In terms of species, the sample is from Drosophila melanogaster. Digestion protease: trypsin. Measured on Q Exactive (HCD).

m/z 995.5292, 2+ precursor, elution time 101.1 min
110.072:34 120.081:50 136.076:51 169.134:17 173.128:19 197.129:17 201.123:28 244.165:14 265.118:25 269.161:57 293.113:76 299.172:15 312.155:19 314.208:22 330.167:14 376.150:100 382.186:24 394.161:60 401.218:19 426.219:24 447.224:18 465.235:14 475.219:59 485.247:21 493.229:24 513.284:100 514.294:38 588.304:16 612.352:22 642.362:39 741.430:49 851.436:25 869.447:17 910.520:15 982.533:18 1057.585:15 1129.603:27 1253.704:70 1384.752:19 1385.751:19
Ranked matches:
  YETVIMPVFGIQVPFHI: very strong, 99%
Precursor mass error: +0.2 ppm
Explained intensity: 81%
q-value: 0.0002
From protein: FACT complex subunit spt16 (dre4, Q8IRG6)
Organism: Drosophila melanogaster
Residues whose order the peaks leave open: Y1-E2, P7-V8, G10-Q12, P14-F15, H16-I17
Explained peaks: y4 = 513.284; b3-H2O = 376.150; b2 = 293.113; y11 = 1253.704; b3 = 394.161; b4-H2O = 475.219; y2 = 269.161; imm(Y) = 136.076; imm(F) = 120.081; int(PVFGIQ) = 642.362; imm(H) = 110.072; int(TV) = 201.123; a2 = 265.118; int(PFH) = 382.186; b4 = 493.229; int(TVI) = 314.208; y5 = 612.352; int(PVFG) = 401.218; y12 13C = 1385.751; int(TV-CO) = 173.128; y12 = 1384.752; int(ETV-H2O) = 312.155; int(PV-CO) = 169.134; int(PV) = 197.129; b5-H2O = 588.304; y9 = 1057.585; int(GIQ) = 299.172; y8 = 910.520; a4 = 465.235; int(ETV) = 330.167